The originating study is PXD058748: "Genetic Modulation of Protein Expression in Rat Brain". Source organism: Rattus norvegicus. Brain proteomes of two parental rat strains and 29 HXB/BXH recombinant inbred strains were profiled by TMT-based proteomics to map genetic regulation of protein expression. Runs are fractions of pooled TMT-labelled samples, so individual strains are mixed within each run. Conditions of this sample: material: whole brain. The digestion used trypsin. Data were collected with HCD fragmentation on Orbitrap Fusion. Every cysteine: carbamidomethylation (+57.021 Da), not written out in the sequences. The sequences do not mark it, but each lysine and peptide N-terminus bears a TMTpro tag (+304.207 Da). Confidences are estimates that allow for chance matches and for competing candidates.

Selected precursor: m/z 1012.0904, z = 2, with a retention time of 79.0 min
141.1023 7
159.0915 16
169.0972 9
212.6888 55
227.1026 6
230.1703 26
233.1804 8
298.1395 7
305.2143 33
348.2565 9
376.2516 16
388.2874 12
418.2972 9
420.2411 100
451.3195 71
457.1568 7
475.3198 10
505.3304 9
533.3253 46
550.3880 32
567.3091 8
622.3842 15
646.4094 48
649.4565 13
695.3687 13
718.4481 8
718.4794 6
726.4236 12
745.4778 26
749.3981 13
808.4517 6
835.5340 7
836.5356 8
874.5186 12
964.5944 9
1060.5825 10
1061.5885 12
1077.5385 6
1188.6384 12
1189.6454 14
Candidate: DILVEADGAWVVK (0.99)
Matched intensity: 63%
Bonds covered: 10 of 12
Source protein: non-specific serine/threonine protein kinase (Stk38l, A0ABK0LVI7)
Species: Rattus norvegicus
Neutral mass: 2022.166 Da
Order not fixed by the main ion series: A6-D7, G8-A9
Marked peaks:
141.1023 7 ?
159.0915 16 immonium W
169.0972 9 ?
212.6888 55 ?
227.1026 6 ?
230.1703 26 ?
233.1804 8 ?
298.1395 7 ?
305.2143 33 cleaved tag
348.2565 9 ?
376.2516 16 ?
388.2874 12 ?
418.2972 9 ?
420.2411 100 b1
451.3195 71 y1
457.1568 7 ?
475.3198 10 ?
505.3304 9 a2
533.3253 46 b2
550.3880 32 y2
567.3091 8 ?
622.3842 15 ?
646.4094 48 b3
649.4565 13 y3
695.3687 13 ?
718.4481 8 ?
718.4794 6 ?
726.4236 12 ?
745.4778 26 b4
749.3981 13 ?
808.4517 6 ?
835.5340 7 y4
836.5356 8 y4 isotope
874.5186 12 b5
964.5944 9 ?
1060.5825 10 b7
1061.5885 12 y7-NH3
1077.5385 6 ?
1188.6384 12 b9
1189.6454 14 b9 isotope